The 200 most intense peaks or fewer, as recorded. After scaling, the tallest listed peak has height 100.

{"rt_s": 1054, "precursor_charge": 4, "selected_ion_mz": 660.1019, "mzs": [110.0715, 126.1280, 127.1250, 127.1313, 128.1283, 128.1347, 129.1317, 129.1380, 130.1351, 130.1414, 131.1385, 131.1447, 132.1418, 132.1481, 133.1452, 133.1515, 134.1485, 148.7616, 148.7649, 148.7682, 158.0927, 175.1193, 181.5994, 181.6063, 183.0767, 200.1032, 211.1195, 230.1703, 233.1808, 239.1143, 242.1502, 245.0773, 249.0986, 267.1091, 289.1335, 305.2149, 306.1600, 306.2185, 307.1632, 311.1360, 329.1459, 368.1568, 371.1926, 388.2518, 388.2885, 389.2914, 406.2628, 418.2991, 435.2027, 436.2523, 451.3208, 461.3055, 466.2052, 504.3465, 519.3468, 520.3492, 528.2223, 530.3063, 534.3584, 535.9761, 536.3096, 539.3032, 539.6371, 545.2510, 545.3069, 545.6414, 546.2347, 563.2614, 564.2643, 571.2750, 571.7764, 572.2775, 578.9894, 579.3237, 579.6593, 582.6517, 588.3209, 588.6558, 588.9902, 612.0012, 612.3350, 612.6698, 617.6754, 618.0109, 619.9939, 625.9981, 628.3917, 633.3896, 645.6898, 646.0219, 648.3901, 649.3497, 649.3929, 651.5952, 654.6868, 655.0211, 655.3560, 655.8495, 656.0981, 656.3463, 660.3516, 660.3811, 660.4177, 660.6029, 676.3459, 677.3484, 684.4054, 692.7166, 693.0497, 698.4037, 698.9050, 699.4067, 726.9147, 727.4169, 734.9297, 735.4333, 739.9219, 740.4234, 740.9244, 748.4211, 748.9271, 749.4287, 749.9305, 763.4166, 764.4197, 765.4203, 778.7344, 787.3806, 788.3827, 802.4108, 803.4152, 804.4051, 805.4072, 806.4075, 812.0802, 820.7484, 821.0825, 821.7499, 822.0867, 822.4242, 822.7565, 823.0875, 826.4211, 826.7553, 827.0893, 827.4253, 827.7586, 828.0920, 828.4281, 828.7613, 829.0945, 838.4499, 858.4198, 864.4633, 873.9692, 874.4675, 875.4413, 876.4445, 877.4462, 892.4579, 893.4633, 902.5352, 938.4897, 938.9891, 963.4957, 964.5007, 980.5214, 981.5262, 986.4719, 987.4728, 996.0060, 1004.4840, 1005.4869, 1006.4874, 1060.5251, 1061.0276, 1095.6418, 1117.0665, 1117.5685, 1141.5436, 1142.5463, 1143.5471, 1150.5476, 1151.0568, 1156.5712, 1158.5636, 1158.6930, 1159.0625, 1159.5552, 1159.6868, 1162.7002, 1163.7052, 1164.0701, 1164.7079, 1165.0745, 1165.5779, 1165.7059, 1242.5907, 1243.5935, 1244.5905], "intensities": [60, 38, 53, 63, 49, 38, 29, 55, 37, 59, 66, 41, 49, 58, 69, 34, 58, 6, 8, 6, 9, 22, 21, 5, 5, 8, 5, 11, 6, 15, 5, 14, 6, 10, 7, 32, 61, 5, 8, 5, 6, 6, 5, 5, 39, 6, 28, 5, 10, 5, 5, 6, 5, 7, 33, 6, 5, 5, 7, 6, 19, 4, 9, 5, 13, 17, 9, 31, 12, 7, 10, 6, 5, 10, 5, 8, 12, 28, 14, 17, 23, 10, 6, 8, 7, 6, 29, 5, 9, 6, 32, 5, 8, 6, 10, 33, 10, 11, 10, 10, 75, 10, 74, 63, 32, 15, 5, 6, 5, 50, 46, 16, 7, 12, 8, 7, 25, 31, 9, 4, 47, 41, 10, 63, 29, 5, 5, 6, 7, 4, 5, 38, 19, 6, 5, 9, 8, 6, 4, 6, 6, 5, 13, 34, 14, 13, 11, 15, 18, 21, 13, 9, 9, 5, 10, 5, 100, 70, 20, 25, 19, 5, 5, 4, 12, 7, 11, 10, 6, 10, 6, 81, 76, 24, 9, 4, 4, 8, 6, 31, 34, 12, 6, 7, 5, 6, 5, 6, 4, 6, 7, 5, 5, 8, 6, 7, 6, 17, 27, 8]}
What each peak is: 875.4413 y7+ | 1004.4840 y8+ | 1005.4869 y8+ M+1 | 876.4445 y7+ M+1 | 133.1452 tag reporter | 131.1385 tag reporter | 763.4166 b4+ | 127.1313 tag reporter | 306.1600 y2+ | 110.0715 imm(H) | 130.1414 tag reporter | 132.1481 tag reporter | 134.1485 tag reporter | 129.1380 tag reporter | 127.1250 tag reporter | 698.4037 b7++ | 128.1283 tag reporter | 132.1418 tag reporter | 748.9271 b8++ | 698.9050 b7++ M+1 | 131.1447 tag reporter | 749.4287 b8++ M+1 | 126.1280 tag reporter | 128.1347 tag reporter | 804.4051 y6+ | 130.1351 tag reporter | 1142.5463 y9+ M+1 | 133.1515 tag reporter | 519.3468 b2+ | 305.2149 tag ion | 648.3901 b3+ | 676.3459 y5+ | 740.4234 b8-H2O++ M+1 | 1141.5436 y9+ | 563.2614 y4+ | 764.4197 b4+ M+1 | 129.1317 tag reporter | 406.2628 b1+ | 739.9219 b8-H2O++ | 892.4579 b5+ | 1006.4874 y8+ M+2 | 612.3350 b11+++ M+1 | 175.1193 y1+ | 877.4462 y7+ M+2 | 893.4633 b5+ M+1 | 805.4072 y6+ M+1 | 545.6414 b9+++ M+1 | 1242.5907 y10+ | 612.0012 b11+++ | 699.4067 b7++ M+2 | 239.1143 internal TH | 677.3484 y5+ M+1 | 245.0773 internal ED | 545.3069 b9+++ | 564.2643 y4+ M+1 | 1143.5471 y9+ M+2 | 963.4957 b6+ | 588.3209 b10+++ | 655.8495 p-NH3++++ | 612.6698 b11+++ M+2 | 656.3463 p-NH3++++ M+2 | 571.7764 y9++ M+1 | 654.6868 b12+++ | 435.2027 y3+ | 656.0981 p-NH3++++ M+1 | 267.1091 internal HE | 749.9305 b8++ M+2 | 740.9244 b8-H2O++ M+2 | 546.2347 y4-NH3+ | 858.4198 y7-NH3+ | 158.0927 y1-NH3+ | 307.1632 y2+ M+1 | 200.1032 internal AQ | 582.6517 y12+++ | 649.3929 b3+ M+1 | 571.2750 y9++ | 289.1335 y2-NH3+ | 504.3465 internal AK(+304.21) | 964.5007 b6+ M+1 | 534.3584 internal K(+304.21)T | 806.4075 y6+ M+2 | 520.3492 b2+ M+1 | 368.1568 internal THE | 572.2775 y9++ M+2 | 986.4719 y8-H2O+ | 787.3806 y6-NH3+ | 329.1459 internal EAQ | 249.0986 internal HE-H2O | 765.4203 b4+ M+2 | 311.1360 internal EAQ-H2O | 211.1195 internal TH-CO | 545.2510 y4-H2O+ | 633.3896 internal EAK(+304.21) | 371.1926 internal IQE | 306.2185 tag ion M+1 | 864.4633 y12-H2O++ | 466.2052 internal HEAQ | 242.1502 internal QI | 748.4211 internal DEAK(+304.21)
Potential peptides:
#1 (+304.21)-TLEDEAK(+304.21)THEAQIQEMR (prob. 99%)
Calculated monoisotopic mass: 2636.3725 Da
Error: +2.3 ppm
Intensity explained: 69%
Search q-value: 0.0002
Measured neutral mass: 2636.378 Da
Order not fixed by the main ion series: none

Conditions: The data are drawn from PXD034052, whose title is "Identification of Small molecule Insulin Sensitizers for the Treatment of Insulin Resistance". Sample: Mus musculus. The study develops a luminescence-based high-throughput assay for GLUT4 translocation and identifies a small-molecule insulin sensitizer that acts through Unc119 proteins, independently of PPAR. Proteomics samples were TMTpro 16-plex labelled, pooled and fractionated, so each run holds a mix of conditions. The sample: multiplex: pooled TMTpro-16plex channels of mixed experimental conditions. The digestion used trypsin. Precursors were fragmented using HCD; instrument: Orbitrap Eclipse.